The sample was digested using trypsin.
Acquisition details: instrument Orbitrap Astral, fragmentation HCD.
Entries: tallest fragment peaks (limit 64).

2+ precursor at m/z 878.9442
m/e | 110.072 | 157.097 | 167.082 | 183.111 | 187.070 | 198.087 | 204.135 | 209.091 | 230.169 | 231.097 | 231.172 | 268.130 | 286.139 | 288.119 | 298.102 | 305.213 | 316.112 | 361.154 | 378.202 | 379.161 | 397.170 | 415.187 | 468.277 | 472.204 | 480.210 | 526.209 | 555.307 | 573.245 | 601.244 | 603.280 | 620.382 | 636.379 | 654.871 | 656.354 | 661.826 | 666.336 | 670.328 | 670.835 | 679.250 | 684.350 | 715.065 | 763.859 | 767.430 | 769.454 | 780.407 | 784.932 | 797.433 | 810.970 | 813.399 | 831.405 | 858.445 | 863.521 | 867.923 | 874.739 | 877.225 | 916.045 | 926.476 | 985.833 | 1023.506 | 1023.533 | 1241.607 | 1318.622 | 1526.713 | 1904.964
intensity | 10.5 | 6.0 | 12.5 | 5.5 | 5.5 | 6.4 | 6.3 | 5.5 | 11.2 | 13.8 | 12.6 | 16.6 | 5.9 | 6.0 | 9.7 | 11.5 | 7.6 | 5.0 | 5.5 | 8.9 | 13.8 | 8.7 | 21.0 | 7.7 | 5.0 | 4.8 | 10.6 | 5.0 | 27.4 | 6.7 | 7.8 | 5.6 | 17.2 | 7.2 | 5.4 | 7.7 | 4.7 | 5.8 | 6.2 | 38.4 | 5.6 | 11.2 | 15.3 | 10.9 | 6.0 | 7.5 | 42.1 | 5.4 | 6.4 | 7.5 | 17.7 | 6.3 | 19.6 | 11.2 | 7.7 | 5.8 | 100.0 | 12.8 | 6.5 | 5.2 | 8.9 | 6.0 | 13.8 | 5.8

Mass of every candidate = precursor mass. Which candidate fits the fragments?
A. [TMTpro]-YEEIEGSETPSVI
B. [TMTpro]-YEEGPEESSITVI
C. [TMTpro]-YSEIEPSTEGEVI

C. b and y ions with a match: 4 for A, 3 for B and 9 for C.

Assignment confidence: 99%
Peak assignments:
b5: 926.476
b4: 797.433
b3: 684.350
int. PSTEGE: 601.244
b1: 468.277
int. PST-18: 268.130
b11: 1526.713
y2: 231.172
cleaved tag: 305.213
b2: 555.307
int. EGE-18: 298.102
int. PSTEG: 472.204
b3-18: 666.336
int. EGE: 316.112
y8: 831.405
a3: 656.354
y8-18: 813.399
int. TEG: 288.119
int. PST: 286.139
b6: 1023.533